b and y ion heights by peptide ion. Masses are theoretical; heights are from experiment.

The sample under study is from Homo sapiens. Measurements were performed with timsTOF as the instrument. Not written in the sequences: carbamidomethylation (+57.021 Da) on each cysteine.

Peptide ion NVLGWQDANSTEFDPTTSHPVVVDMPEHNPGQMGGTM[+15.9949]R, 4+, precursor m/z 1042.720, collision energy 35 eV
570.303	51 [b5],
813.389	37 [b7],
884.426	63 [b8],
998.469	79 [b9],
1146.520	100 [y21++]

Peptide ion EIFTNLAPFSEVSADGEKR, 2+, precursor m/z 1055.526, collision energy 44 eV
303.214	100 [y2],
489.278	22 [y4],
491.250	55 [b4],
604.305	45 [y5],
605.293	34 [b5],
718.377	43 [b6],
762.374	66 [y7],
789.414	49 [b7],
861.442	37 [y8],
1224.585	20 [y11],
1321.638	54 [y12]

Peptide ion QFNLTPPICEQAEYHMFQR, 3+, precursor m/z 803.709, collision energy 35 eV
276.134	47 [b2],
359.676	35 [y5++],
390.177	40 [b3],
441.208	19 [y6++],
450.246	18 [y3],
503.261	32 [b4],
505.729	21 [y7++],
541.248	17 [y8++],
581.286	36 [y4],
604.309	59 [b5],
718.345	25 [y5],
749.814	26 [y11++],
806.356	21 [y12++],
854.882	25 [y13++],
881.409	11 [y6],
903.409	100 [y14++],
911.499	10 [b8],
953.932	25 [y15++],
1010.451	14 [y7],
1010.474	15 [y16++],
1067.496	23 [y17++],
1081.488	9 [y8],
1209.547	16 [y9],
1338.590	16 [y10],
1498.620	12 [y11],
1611.704	6 [y12]

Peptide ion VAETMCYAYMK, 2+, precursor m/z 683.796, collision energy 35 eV
278.153	58 [y2],
300.155	100 [b3],
401.203	70 [b4],
441.217	48 [y3],
512.254	59 [y4],
675.317	59 [y5],
835.348	46 [y6],
855.338	48 [b7],
926.375	50 [b8],
966.388	95 [y7],
1067.436	91 [y8],
1089.438	22 [b9],
1196.479	42 [y9],
1267.516	62 [y10]

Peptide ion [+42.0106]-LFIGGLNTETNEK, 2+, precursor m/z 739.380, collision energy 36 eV
303.170	100 [b2],
390.198	21 [y3],
416.254	39 [b3],
473.276	15 [b4],
491.246	33 [y4],
530.297	20 [b5],
620.289	26 [y5],
643.381	13 [b6],
721.336	21 [y6],
757.424	31 [b7],
835.379	35 [y7],
858.472	11 [b8],
948.463	24 [y8],
987.515	18 [b9],
1005.485	45 [y9],
1062.506	23 [y10],
1088.562	21 [b10],
1175.590	27 [y11],
1322.659	15 [y12]

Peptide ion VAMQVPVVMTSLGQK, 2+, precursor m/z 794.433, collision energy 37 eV
302.153	41 [b3],
332.193	24 [y3],
430.212	48 [b4],
445.277	29 [y4],
529.280	100 [b5],
532.309	23 [y5],
626.333	29 [b6],
633.357	35 [y6],
725.401	21 [b7],
764.397	21 [y7],
824.470	26 [b8],
863.466	40 [y8],
1059.587	85 [y10],
1143.590	12 [b11],
1158.655	28 [y11]

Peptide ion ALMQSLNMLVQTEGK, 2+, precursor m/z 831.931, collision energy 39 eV
316.169	33 [b3],
333.177	94 [y3],
434.225	66 [y4],
444.228	87 [b4],
531.260	75 [b5],
562.283	100 [y5],
644.344	36 [b6],
661.352	25 [y6],
758.387	31 [b7],
774.436	68 [y7],
889.427	33 [b8],
905.476	76 [y8],
1002.511	22 [b9],
1019.519	35 [y9],
1101.579	29 [b10],
1132.603	46 [y10],
1219.635	77 [y11],
1229.638	25 [b11],
1330.686	26 [b12],
1347.694	41 [y12],
1478.734	20 [y13]

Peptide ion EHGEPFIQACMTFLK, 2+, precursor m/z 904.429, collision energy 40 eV
260.197	79 [y2],
267.109	77 [b2],
324.130	85 [b3],
453.173	100 [b4],
639.353	54 [y5],
697.294	48 [b6],
799.384	42 [y6],
810.378	31 [b7],
870.421	45 [y7],
938.437	40 [b8],
998.480	73 [y8],
1009.474	42 [b9],
1111.564	53 [y9],
1355.685	71 [y11],
1541.749	34 [y13]

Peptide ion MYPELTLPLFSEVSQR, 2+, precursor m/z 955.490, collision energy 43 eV
295.111	44 [b2],
390.210	31 [y3],
392.164	61 [b3],
489.278	34 [y4],
521.206	18 [b4],
618.321	34 [y5],
634.291	48 [b5],
705.353	35 [y6],
735.338	21 [b6],
848.422	22 [b7],
852.421	63 [y7],
945.475	15 [b8],
1058.559	24 [b9],
1062.558	100 [y9],
1175.642	44 [y10],
1276.690	27 [y11],
1389.774	19 [y12],
1518.816	16 [y13],
1615.869	12 [y14]

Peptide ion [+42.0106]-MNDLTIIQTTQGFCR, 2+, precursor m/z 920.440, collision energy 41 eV
335.150	61 [y2],
403.128	100 [b3],
482.218	32 [y3],
516.212	21 [b4],
539.240	76 [y4],
617.260	63 [b5],
667.298	31 [y5],
730.344	47 [b6],
768.346	56 [y6],
843.428	24 [b7],
869.393	67 [y7],
971.487	25 [b8],
997.452	57 [y8],
1072.534	17 [b9],
1110.536	92 [y9],
1223.620	28 [y10],
1324.668	30 [y11]

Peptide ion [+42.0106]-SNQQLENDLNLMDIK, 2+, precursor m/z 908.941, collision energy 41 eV
260.197	32 [y2],
372.151	45 [b3],
375.224	100 [y3],
500.210	14 [b4],
506.264	62 [y4],
613.294	41 [b5],
619.348	92 [y5],
733.391	28 [y6],
846.475	25 [y7],
961.502	18 [y8],
971.406	25 [b8],
1075.545	22 [y9],
1204.588	28 [y10],
1311.618	19 [b11],
1317.672	21 [y11],
1445.730	11 [y12]

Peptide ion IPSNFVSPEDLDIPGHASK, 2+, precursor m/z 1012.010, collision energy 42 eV
559.287	100 [b5],
596.315	54 [y6],
658.356	79 [b6],
709.399	49 [y7],
745.388	49 [b7],
824.426	63 [y8],
971.483	56 [b9],
1365.664	52 [y13],
1427.705	63 [b13]